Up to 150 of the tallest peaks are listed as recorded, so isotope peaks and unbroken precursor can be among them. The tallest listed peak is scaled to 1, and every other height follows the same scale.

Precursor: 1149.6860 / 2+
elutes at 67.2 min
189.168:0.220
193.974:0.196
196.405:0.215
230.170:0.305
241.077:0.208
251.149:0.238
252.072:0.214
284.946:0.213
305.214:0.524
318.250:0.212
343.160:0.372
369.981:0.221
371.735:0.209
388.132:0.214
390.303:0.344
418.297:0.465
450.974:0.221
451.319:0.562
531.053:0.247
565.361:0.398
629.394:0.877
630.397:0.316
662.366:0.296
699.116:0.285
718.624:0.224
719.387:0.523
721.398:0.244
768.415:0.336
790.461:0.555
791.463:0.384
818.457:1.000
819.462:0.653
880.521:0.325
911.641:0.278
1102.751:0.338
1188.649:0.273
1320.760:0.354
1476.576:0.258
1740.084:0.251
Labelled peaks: 451.319 (y1+ +K[TMTpro]), 565.361 (y3+ +GG), 1102.751 (y8+), 418.297 (b1+ +[TMTpro]-I), 662.366 (b3+ +ED), 719.387 (b4+ +G), 818.457 (b5+ +V), 390.303 (a1+), 790.461 (a5+), 305.214 (tag ion), 791.463 (a5+ M+1), 819.462 (b5+ M+1)
ID: [TMTpro]-IEDGVP[Oxidation]QHLVLVLGGK[TMTpro]
Chance of being right: 20%
Other contenders: [TMTpro]-IEDGVPQH[Oxidation]LVLVLGGK[TMTpro] 20%
Same sequence; the site is what is uncertain.

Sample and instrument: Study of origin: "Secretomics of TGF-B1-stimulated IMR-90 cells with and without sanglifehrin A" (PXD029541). Material from Homo sapiens was analysed. Sample details: strain: IMR-90; material: lung fibroblast culture supernatant (secretome); method: TMT multiplexed, Orbitrap Fusion Lumos; extract: tryptic peptides. The digestion used trypsin.